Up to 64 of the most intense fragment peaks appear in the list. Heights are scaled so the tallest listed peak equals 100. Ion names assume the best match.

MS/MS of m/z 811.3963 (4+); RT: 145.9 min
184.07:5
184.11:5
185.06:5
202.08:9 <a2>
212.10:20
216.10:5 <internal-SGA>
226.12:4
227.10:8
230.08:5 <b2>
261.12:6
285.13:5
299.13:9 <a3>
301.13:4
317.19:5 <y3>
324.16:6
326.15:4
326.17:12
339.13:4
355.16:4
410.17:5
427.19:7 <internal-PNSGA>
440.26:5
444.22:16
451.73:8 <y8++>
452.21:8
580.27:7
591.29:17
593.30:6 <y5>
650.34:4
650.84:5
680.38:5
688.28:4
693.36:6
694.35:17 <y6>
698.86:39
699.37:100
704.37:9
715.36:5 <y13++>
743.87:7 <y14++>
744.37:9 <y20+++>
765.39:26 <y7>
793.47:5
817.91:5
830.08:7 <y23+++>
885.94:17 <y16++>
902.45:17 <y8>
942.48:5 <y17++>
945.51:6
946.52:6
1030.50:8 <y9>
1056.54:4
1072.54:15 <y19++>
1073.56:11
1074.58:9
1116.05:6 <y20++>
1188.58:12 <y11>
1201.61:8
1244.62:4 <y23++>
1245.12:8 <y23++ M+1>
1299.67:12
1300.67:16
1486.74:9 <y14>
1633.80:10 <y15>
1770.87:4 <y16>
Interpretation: NDPNSGAVSGLSPYLHFGQLSAQHATFEAAR
Assignment confidence: secure
Other possibilities: n/a
Theoretical neutral mass: 3241.5541 Da
Bonds covered: 16 of 30
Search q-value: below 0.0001
Protein: Deoxyribodipyrimidine photo-lyase (phr, Q8KF21)
Position in protein: 246-276
Order not fixed by the main ion series: N1-D2, P3-V8, S9-L11, P13-Y14, Q19-L20, S21-A22, F27-E28, A29-R31

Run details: The analysed material came from Chlorobaculum tepidum TLS. The enzyme used for digestion was trypsin. Fragmentation type: HCD.